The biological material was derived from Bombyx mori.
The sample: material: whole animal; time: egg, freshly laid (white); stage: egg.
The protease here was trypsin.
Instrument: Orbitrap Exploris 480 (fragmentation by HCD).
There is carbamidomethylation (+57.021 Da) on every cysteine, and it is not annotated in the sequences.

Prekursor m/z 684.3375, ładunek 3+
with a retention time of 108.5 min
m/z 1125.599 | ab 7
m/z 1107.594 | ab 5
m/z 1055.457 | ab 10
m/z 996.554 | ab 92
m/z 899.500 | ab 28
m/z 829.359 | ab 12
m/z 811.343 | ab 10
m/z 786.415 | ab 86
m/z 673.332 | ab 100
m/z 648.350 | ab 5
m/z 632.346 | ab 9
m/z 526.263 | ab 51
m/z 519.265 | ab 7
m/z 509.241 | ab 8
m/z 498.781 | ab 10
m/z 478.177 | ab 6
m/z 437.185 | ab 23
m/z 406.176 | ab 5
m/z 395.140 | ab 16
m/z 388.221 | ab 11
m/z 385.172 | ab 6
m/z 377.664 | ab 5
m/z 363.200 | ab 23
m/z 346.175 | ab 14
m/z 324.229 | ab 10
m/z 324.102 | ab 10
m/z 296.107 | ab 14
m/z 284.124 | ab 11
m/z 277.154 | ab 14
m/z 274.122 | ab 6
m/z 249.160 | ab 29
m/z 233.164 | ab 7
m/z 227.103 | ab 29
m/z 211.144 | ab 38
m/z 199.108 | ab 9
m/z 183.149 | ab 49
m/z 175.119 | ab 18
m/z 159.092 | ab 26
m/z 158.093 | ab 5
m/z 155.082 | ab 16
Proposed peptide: YLCYATGPEPLLFYSTR 0.99
Modified residues: only the fixed ones
Elemental formula: C96H139N21O27S
Calculated monoisotopic mass: 2049.9870 Da
Error: +1.8 ppm
Share of listed intensity explained: 90%
Bonds covered: 11 of 16
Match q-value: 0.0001
Measured neutral mass: 2049.991 Da
Peak labels: 175.12 [y1] | 363.20 [y3] | 526.26 [y4] | 673.33 [y5] | 786.42 [y6] | 899.50 [y7] | 996.55 [y8] | 498.78 [y8++] | 1125.60 [y9] | 277.15 [b2] | 437.19 [b3] | 829.36 [b7] | 1055.46 [b9] | 158.09 [y1-NH3] | 346.18 [y3-NH3] | 509.24 [y4-NH3] | 1107.59 [y9-H2O] | 811.34 [b7-H2O] | 249.16 [a2] | 155.08 [int GP] | 183.15 [int PL-CO] | 199.11 [int PE-CO] | 211.14 [int PL] | 227.10 [int PE] | 274.12 [int LC] | 284.12 [int GPE] | 296.11 [int CY-CO] | 324.10 [int CY] | 324.23 [int PLL] | 385.17 [int TGPE] | 395.14 [int CYA]